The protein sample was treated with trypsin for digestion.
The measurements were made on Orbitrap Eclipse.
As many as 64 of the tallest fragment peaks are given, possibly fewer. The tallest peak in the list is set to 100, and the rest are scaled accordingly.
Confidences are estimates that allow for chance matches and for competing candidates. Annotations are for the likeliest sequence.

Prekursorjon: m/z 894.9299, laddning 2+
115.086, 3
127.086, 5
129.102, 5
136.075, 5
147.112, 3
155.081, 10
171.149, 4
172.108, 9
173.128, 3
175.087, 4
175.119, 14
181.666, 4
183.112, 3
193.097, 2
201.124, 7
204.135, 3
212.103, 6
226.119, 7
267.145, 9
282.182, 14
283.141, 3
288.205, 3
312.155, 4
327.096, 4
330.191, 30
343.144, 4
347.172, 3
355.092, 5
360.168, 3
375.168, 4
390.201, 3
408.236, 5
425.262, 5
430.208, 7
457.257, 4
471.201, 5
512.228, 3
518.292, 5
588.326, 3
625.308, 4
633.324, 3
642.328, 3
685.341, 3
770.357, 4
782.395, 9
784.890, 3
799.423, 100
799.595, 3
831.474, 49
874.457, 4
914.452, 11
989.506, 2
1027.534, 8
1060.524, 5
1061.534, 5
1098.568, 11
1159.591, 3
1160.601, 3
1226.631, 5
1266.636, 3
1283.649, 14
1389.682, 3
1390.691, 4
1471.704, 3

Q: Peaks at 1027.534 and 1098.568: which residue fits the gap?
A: Between the peaks lies a gap of 71.034, matching alanine (A), for which the residue mass is 71.037.

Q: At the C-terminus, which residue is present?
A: R (arginine).

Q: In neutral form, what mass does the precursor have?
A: 1787.845 Da [(m/z − 1.00728) × 2].

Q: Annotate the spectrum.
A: 175.12 y1; 288.21 y2; 425.26 y3; 588.33 y4; 799.42 y6; 914.45 y7; 1027.53 y8; 1098.57 y9; 1226.63 y10; 1283.65 y11; 642.33 y11^2; 1471.70 y13; 784.89 y14^2; 375.17 b4; 408.24 y3-NH3; 685.34 y5-NH3; 782.40 y6-NH3; 1266.64 y11-NH3; 633.32 y11-H2O^2; 193.10 a2; 347.17 a4; 127.09 internal GP-CO; 155.08 internal GP; 212.10 internal PN; 343.14 internal GPGM; 471.20 internal PGMGQ; 512.23 internal PNYH; 625.31 internal PNYHL; 136.08 immonium Y

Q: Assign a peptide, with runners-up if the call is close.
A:
* YGPGMGQALDPNYHLR | 0.99

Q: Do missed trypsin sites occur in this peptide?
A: None.